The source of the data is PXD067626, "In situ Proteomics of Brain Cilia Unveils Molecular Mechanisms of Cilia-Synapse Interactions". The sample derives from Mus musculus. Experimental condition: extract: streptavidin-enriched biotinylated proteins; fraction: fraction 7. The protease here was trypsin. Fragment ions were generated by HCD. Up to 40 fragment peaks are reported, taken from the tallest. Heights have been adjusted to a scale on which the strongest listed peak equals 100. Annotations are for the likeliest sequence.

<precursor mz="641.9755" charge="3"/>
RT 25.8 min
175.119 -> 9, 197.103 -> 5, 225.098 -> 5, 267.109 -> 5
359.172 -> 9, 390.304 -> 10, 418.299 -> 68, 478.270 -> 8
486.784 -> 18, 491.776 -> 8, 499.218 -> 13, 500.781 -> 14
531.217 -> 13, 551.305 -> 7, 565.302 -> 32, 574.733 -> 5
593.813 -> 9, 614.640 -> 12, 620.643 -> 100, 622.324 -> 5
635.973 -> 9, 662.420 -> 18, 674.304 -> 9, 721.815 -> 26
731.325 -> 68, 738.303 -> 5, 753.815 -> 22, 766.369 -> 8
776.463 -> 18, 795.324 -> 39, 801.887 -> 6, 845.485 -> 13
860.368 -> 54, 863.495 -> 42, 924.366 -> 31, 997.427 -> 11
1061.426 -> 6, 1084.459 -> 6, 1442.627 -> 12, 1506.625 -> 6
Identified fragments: 175.12 = y1 +R | 738.30 = y7 | 795.32 = y8 +G | 924.37 = y9 +E | 1061.43 = y10 +H | 531.22 = y10^2 | 574.73 = y11^2 +S | 1506.63 = y14 +PFN | 753.82 = y14^2 | 418.30 = b1 +(+304.21)-I | 662.42 = b3 +PF | 776.46 = b4 +N | 863.50 = b5 +S | 500.78 = b6^2 +H | 565.30 = b7^2 +E | 593.81 = b8^2 +G | 622.32 = b9^2 +G | 766.37 = b12^2 +C(+57.02)GA | 801.89 = b13^2 +A | 674.30 = y7-CH4SO | 731.33 = y8-CH4SO | 860.37 = y9-CH4SO | 997.43 = y10-CH4SO | 499.22 = y10-CH4SO^2 | 1084.46 = y11-CH4SO | 1442.63 = y14-CH4SO | 721.82 = y14-CH4SO^2 | 845.49 = b5-H2O | 491.78 = b6-H2O^2 | 390.30 = a1 | 620.64 = precursor-CH4SO^3 | 635.97 = precursor-H2O^3 | 197.10 = int. SH-CO | 225.10 = int. SH | 267.11 = int. HE | 359.17 = int. PFN
Likeliest peptide: (+304.21)-IPFNSHEGGC(+57.02)GAAM(+15.99)R
Assignment confidence: 99%
Other possibilities: n/a
Modifications: a TMTpro tag on the N-terminus, carbamidomethylation on C10 and oxidation on M14
Formula: C74[13C]7H127N23[15N]2O25S2
Monoisotopic mass: 1922.9052 Da
Share of listed intensity explained: 94%
Bond coverage: 11 of 14
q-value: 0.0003
Measured neutral mass: 1922.905 Da